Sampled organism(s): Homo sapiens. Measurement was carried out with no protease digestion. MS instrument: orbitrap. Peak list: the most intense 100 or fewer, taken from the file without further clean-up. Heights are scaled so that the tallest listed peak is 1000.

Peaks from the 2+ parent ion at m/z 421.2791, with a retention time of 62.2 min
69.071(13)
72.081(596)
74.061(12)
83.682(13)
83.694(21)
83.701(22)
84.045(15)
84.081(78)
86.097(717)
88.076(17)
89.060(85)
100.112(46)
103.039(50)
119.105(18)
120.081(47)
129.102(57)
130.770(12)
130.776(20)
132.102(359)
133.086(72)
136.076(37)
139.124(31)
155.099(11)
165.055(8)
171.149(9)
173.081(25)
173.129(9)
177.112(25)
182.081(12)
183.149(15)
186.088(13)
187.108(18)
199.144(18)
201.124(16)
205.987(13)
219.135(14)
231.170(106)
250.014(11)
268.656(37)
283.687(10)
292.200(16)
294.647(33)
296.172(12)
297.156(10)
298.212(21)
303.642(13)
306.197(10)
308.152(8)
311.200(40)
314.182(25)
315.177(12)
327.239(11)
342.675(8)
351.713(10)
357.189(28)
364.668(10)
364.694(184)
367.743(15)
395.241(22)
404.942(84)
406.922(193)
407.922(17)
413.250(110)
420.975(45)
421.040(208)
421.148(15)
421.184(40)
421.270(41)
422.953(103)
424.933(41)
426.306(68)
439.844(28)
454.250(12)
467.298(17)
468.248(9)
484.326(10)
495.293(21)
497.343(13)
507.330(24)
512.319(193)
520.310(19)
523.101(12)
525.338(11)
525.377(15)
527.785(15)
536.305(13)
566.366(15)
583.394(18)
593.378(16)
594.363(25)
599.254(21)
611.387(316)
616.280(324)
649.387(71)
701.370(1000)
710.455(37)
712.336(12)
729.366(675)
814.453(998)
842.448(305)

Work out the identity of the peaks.
y1 (132.102) | y2 (231.170) | b2 (186.088) | b3 (314.182) | b4 (413.250) | b5 (512.319) | b6 (611.387) | b6²⁺ (306.197) | b7 (710.455) | b3-H2O (296.172) | b3-NH3 (297.156) | b4-H2O (395.241) | b5-NH3 (495.293) | b6-H2O (593.378) | b6-NH3 (594.363) | a5 (484.326) | a6 (583.394) | int VVV (298.212) | int KVV (327.239) | int KVVV (426.306) | imm. V (72.081) | imm. K-NH3 (84.081) | imm. L/I (86.097)

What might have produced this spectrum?
NAKVVVVL (prob. 0.99)